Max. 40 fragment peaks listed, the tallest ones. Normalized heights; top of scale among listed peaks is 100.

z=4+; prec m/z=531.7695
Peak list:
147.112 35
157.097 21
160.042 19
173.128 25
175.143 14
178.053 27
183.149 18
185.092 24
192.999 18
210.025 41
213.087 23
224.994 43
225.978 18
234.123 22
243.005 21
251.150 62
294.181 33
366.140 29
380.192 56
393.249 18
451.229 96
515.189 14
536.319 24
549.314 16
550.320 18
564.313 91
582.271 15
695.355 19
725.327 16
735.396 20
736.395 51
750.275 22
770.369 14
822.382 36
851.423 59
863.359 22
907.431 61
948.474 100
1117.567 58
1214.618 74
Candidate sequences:
* IHEAIMQSPPIHDFDVFK - 99%
PTMs: none; Formula: C98H146N24O27S; Theoretical neutral mass: 2123.0510 Da; Matched intensity: 51%; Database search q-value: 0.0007; Observed mass: 2123.049 Da; Order not fixed by the main ion series: I1-H2, Q7-S8, P10-I11, D13-D15
Peak identities:
m/z 147.11: y1
m/z 294.18: y2
m/z 393.25: y3
m/z 770.37: y6
m/z 907.43: y7
m/z 1117.57: y9
m/z 1214.62: y10
m/z 251.15: b2
m/z 380.19: b3
m/z 451.23: b4
m/z 564.31: b5
m/z 695.36: b6
m/z 536.32: a5
m/z 157.10: int(SP-CO)
m/z 185.09: int(SP)
m/z 515.19: int(HDFD)
m/z 725.33: int(PIHDFD)

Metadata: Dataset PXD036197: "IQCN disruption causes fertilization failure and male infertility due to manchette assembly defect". The specimen is from Mus musculus. Conditions of this sample: strain: C57BL/6J; material: testis; time: 8 weeks of age; extract: calmodulin immunoprecipitation eluate. Digested with trypsin. MS used: Q Exactive HF. Note that fragments of known charge are reported as if singly charged.